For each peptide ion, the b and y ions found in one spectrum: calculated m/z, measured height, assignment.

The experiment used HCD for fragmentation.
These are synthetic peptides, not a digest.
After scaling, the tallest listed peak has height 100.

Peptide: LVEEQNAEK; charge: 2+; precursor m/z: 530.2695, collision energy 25
147.113 7 y1
213.160 41 b2
342.202 2 b3
424.193 2 y7(2+)
461.235 2 y4
473.727 7 y8(2+)
589.294 7 y5
718.337 16 y6
847.379 100 y7
946.448 11 y8

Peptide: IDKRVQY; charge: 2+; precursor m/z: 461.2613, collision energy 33
182.081 28 y1
229.118 10 b2
347.206 28 y5(2+)
404.719 24 y6(2+)
513.314 8 b4
565.309 16 y4
693.404 66 y5
740.441 7 b6
808.431 100 y6

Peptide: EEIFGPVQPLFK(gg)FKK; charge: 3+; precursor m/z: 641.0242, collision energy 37
147.113 5 y1
259.092 36 b2
275.208 4 y2
372.177 3 b3
422.276 7 y3
511.313 6 y7(2+)
575.343 2 y8(2+)
576.266 3 b5
664.414 11 y4
673.403 6 y10(2+)
701.914 8 y11(2+)
775.448 4 y12(2+)
811.482 16 y5
924.567 7 y6
1021.619 100 y7
1149.678 7 y8
1248.746 5 y9
1345.799 1 y10
1402.821 2 y11